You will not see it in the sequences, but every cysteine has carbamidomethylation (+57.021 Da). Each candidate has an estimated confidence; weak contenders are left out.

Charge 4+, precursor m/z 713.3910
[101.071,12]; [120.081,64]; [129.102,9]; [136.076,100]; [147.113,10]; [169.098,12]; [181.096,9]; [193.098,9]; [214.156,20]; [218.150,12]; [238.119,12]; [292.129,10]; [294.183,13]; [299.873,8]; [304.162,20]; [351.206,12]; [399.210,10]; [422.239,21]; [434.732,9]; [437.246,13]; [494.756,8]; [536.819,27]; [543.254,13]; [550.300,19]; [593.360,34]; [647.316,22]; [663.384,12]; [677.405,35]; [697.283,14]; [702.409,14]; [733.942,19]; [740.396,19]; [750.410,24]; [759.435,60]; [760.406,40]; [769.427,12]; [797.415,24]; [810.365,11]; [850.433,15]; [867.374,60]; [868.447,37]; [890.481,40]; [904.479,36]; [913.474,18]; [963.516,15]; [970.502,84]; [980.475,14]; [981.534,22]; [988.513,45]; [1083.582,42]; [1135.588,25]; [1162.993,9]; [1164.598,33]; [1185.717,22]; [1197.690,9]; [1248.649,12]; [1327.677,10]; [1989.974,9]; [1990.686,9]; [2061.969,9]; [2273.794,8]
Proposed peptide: QIIAGEGAGALLTGFGPTLLGYSIQGAFK - 99%
Mods: none
Calculated monoisotopic mass: 2849.5327 Da
Error: +0.8 ppm
Explained intensity: 43%
Bonds covered: 14 of 28
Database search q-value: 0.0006
Protein match: Mitochondrial phosphate carrier protein (MIR1, P23641)
Taxon: Saccharomyces cerevisiae
Neutral mass: 2849.535 Da
Stretches of unproven order: Q1-I3, A4-A8, L12-L19, G26-A27
Labelled peaks: 101.071 a1; 120.081 immonium F; 129.102 y1-18; 136.076 immonium Y; 147.113 y1; 214.156 a2; 294.183 y2; 422.239 y4; 550.300 y5; 663.384 y6; 740.396 b8; 750.410 y7; 797.415 b9; 850.433 b10-18; 868.447 b10; 913.474 y8; 963.516 b11-18; 970.502 y9; 981.534 b11; 1083.582 y10; 1248.649 y26^2

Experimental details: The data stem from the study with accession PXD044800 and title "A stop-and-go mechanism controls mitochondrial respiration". This one is from Saccharomyces cerevisiae. The study asks how assembly of respiratory complex IV and ATP synthase (complex V) is coordinated in yeast mitochondria, identifying the protein Mra1 as a brake on complex IV assembly. Mitochondria from wild-type and knockout yeast were analysed by complexome profiling (blue-native gel slices) and by differential label-free proteomics of triplicate mitochondrial preparations. Recorded for this sample: material: mitochondria. The protein sample was treated with trypsin for digestion. The experiment used Orbitrap Exploris 480 as its mass spectrometer.